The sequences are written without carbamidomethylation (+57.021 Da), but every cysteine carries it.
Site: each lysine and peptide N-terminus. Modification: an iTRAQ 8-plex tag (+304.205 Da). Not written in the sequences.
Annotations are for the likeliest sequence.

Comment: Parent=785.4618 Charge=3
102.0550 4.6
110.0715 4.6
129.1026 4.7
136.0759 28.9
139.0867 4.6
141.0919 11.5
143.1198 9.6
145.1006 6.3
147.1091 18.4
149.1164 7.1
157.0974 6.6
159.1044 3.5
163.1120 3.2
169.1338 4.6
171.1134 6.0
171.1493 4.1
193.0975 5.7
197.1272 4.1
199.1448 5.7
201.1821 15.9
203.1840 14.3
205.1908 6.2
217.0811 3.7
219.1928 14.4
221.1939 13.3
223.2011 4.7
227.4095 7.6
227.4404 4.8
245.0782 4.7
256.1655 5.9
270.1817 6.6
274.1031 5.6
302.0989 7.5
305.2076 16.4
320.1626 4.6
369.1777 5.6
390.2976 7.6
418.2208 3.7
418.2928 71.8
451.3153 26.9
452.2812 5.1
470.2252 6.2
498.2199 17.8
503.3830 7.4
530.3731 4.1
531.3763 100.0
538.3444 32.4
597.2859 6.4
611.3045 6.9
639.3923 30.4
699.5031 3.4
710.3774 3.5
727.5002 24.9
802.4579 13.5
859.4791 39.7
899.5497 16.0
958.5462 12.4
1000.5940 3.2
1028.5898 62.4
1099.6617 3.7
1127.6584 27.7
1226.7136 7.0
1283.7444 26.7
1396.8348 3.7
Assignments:
102.0550,imm E
129.1026,int VG-CO
136.0759,imm Y
157.0974,int VG
169.1338,int PV-CO
171.1134,int GI
171.1493,int VV-CO
197.1272,int PV
199.1448,int VV
256.1655,int VVG
270.1817,int VGI
302.0989,int GN[Deamidated]E
369.1777,int PVGN[Deamidated]
390.2976,a1
418.2928,b1
451.3153,y1
498.2199,int PVGN[Deamidated]E
503.3830,a2
531.3763,b2
538.3444,y2
597.2859,int PVGN[Deamidated]EV
639.3923,y3
699.5031,a4
727.5002,b4
802.4579,y4
859.4791,y5
899.5497,b6
958.5462,y6
1000.5940,a7
1028.5898,b7
1099.6617,a8
1127.6584,b8
1226.7136,b9
1283.7444,b10
1396.8348,b11
Plausible peptides:
1. ILPVGN[Deamidated]EVVGIVGYTSK, 0.98
Monoisotopic mass: 2353.3718 Da; Mass error: -3.5 ppm

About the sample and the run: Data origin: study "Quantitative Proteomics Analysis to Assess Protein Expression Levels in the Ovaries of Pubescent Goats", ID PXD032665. This sample is of Capra hircus origin. Conditions of this sample: strain: Anhui white goat; material: ovary; itraq mix: prepubertal and pubertal ovaries. Proteolytic enzyme: trypsin. The spectra were recorded on Q Exactive HF.